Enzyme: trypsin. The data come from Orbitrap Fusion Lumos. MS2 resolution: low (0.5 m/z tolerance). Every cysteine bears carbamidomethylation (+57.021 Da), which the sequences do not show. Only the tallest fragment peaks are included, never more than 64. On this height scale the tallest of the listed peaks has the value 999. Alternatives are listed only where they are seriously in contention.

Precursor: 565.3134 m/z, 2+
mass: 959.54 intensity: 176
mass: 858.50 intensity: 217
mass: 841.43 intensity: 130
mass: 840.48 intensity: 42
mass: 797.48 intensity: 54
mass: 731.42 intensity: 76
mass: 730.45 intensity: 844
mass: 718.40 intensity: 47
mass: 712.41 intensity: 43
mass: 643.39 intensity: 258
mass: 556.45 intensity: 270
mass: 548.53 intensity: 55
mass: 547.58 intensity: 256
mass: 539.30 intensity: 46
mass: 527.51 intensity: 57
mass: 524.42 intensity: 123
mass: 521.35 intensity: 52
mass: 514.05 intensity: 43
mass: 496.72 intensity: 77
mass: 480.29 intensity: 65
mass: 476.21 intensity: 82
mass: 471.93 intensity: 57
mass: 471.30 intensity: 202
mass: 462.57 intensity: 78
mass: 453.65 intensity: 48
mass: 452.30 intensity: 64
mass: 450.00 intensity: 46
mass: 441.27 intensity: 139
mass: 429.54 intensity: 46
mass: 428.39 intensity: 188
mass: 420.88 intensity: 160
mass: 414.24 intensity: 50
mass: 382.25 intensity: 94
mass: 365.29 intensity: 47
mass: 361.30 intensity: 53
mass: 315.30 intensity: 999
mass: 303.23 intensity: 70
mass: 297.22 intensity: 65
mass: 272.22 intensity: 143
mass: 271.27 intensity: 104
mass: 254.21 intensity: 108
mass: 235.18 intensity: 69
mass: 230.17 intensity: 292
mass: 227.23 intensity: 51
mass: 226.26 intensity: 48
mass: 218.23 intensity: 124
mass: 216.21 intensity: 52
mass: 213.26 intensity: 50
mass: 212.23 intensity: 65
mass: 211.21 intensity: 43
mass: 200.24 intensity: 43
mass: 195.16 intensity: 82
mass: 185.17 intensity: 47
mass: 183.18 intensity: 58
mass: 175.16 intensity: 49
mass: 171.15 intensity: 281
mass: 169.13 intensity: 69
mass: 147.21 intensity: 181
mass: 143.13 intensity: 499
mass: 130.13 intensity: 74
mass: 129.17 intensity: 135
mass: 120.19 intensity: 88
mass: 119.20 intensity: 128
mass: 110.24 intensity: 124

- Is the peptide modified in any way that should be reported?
  The answer is no.

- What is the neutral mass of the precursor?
  In daltons, 1128.612, from (m/z − 1.00728) × 2.

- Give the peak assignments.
  147.21 is y1, 218.23 is y2, 315.30 is y3, 428.39 is y4, 556.45 is y5, 643.39 is y6, 730.45 is y7, 858.50 is y8, 959.54 is y9, 480.29 is y9(2+), 171.15 is b2, 272.22 is b3, 129.17 is y1-H2O, 200.24 is y2-H2O, 297.22 is y3-H2O, 539.30 is y5-NH3, 712.41 is y7-H2O, 840.48 is y8-H2O, 841.43 is y8-NH3, 420.88 is y8-H2O(2+), 471.30 is y9-H2O(2+), 254.21 is b3-H2O, 382.25 is b4-H2O, 797.48 is b8-H2O, 143.13 is a2, 429.54 is y4 iso1, 731.42 is y7 iso1

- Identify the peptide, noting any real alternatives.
  GLTQSSQLPAK (prob. 0.99)

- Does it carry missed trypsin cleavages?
  Zero missed sites.

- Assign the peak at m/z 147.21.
  m/z: 147.21 | Ion: y1 | Description: the last residue (K), charge 1+